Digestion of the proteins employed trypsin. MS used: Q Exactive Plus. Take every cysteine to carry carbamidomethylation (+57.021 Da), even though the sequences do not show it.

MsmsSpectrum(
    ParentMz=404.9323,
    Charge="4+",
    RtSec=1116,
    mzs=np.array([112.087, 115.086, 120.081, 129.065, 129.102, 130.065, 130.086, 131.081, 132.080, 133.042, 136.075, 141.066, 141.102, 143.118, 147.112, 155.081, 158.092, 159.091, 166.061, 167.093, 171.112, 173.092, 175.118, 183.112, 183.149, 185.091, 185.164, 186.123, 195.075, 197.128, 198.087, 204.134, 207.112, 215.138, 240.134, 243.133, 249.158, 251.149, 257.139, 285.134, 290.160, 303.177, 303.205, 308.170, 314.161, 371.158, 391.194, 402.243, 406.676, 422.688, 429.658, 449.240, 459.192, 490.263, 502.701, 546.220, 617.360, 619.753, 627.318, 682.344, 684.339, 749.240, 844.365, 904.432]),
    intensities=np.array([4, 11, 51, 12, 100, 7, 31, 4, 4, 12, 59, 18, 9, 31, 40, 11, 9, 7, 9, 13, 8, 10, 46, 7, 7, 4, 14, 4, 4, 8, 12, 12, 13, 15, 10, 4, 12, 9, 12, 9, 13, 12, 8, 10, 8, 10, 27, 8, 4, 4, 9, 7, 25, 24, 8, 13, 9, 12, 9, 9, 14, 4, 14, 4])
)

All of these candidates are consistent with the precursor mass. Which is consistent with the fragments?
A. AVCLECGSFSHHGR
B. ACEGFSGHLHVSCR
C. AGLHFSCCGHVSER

It's C: AGLHFSCCGHVSER. Number of matched b and y ions: 2 for A, 1 for B and 13 for C.

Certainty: 0.99
Fragment matches: 112.087 immonium R-17; 120.081 immonium F; 129.065 b2; 133.042 immonium C(cam); 158.092 y1-17; 175.118 y1; 308.170 internal GLH; 314.161 y5^2; 391.194 y3; 422.688 y7^2; 459.192 y11^3; 490.263 y4; 502.701 y8^2; 546.220 y9^2; 619.753 y10^2; 627.318 y5; 684.339 y6; 844.365 y7